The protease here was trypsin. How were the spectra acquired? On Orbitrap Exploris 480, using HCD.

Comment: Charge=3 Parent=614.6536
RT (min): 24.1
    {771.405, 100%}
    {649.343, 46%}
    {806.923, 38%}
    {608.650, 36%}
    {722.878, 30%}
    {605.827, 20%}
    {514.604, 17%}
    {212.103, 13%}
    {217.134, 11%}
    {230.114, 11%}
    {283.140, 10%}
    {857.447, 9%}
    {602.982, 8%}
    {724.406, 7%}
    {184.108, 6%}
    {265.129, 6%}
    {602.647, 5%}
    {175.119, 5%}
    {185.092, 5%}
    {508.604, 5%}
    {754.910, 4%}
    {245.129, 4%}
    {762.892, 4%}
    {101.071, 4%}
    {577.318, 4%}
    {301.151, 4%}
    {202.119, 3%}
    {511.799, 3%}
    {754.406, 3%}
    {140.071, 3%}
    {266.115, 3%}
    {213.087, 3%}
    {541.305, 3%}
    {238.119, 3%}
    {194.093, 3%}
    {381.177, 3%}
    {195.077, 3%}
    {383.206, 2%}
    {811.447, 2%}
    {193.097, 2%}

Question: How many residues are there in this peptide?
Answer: The peptide has 17 residues.

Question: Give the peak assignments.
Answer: 175.119 = y1, 724.406 = y6, 511.799 = y9++, 577.318 = y10++, 605.827 = y11++, 649.343 = y12++, 722.878 = y13++, 771.405 = y14++, 514.604 = y14+++, 806.923 = y15++, 857.447 = y16++, 230.114 = b2, 301.151 = b3, 383.206 = y3-NH3, 762.892 = y14-NH3++, 212.103 = b2-H2O, 213.087 = b2-NH3, 283.140 = b3-H2O, 381.177 = b4-NH3, 101.071 = a1, 202.119 = a2, 608.650 = precursor-H2O+++, 217.134 = PF-CO internal, 245.129 = PF internal

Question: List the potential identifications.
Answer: QTAPFSGMAARPNLPQR, almost certain, 99%